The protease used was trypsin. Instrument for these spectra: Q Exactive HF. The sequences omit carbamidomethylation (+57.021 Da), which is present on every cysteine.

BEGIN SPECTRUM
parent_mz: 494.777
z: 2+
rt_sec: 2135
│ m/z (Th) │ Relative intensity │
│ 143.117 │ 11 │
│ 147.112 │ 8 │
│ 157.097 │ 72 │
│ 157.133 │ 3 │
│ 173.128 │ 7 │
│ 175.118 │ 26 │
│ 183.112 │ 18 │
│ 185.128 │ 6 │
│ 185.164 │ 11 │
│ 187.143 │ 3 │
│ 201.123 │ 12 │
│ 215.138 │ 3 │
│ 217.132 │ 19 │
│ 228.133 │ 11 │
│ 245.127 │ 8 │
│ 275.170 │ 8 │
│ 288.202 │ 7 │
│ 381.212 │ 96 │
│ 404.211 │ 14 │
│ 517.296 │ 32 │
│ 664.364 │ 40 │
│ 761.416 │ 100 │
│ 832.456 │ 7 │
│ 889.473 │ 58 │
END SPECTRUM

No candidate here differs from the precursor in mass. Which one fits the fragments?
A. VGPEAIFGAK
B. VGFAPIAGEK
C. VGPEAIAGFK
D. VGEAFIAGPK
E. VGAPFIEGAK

Choice E, VGAPFIEGAK.

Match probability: 99%
Fragment assignments: y1 147.112, y3 275.170, y4 404.211, y5 517.296, y6 664.364, y7 761.416, y7^2+ 381.212, y8 832.456, y9 889.473, b2 157.097, b3 228.133, y2-17 201.123, int PF-28 217.132, int PF 245.127